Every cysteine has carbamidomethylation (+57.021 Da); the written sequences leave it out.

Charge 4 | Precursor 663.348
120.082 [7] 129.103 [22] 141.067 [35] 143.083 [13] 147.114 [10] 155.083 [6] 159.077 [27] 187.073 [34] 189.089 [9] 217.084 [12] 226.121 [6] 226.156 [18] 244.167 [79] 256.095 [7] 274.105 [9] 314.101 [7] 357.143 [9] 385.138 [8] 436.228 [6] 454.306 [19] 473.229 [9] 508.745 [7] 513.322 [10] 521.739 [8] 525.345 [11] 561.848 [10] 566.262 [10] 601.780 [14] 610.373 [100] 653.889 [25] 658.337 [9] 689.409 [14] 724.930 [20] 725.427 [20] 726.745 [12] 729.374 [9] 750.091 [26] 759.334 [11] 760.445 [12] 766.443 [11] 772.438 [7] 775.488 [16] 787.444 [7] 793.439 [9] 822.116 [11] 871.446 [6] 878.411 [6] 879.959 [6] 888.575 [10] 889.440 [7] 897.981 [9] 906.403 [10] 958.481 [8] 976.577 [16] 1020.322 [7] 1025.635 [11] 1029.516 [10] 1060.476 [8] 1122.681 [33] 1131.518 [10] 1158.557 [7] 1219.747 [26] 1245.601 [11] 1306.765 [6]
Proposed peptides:
#1 ADSEAERFPGAAAASPPHLLHAPLPK (confident)
Share of listed intensity explained: 77%
Cleavages seen: 19 of 25
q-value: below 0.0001
Protein's organism: Trichoplusia ni
Order not shown by the fragments: A1-D2, A5-R7, P9-G10, L20-H21, P23-L24
Fragment matches: 120.08: imm. F, 129.10: y1-H2O, 143.08: int. AA, 147.11: y1, 155.08: int. PG, 159.08: a2, 187.07: b2, 189.09: int. SE-CO, 217.08: int. SE, 226.12: int. PGA, 226.16: y2-H2O, 244.17: y2, 256.10: b3-H2O, 274.11: b3, 385.14: b4-H2O, 454.31: y4, 513.32: y9^2, 521.74: b10-H2O^2, 525.35: y5, 561.85: y10^2, 566.26: b11^2, 601.78: b12^2, 610.37: y11^2, 653.89: y12^2, 689.41: y13^2, 724.93: y14^2, 725.43: y14^2 iso1, 750.09: y22^3, 759.33: b7, 760.45: y15^2, 775.49: y7, 787.44: y16-NH3^2, 822.12: y24^3, 878.41: a8, 888.58: y8, 906.40: b8, 1025.64: y9, 1060.48: b10, 1122.68: y10, 1131.52: b11, 1219.75: y11, 1306.77: y12

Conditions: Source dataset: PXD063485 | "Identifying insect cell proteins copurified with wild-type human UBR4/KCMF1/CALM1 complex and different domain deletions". Sample source (organism): Trichoplusia ni. Conditions of this sample: strain: High Five cells; material: purified recombinant human UBR4/KCMF1/CALM1 complex with copurified insect proteins; extract: HisTrap affinity and size-exclusion purification. The enzyme used for digestion was trypsin. MS/MS on Orbitrap Exploris 480, fragmentation by HCD.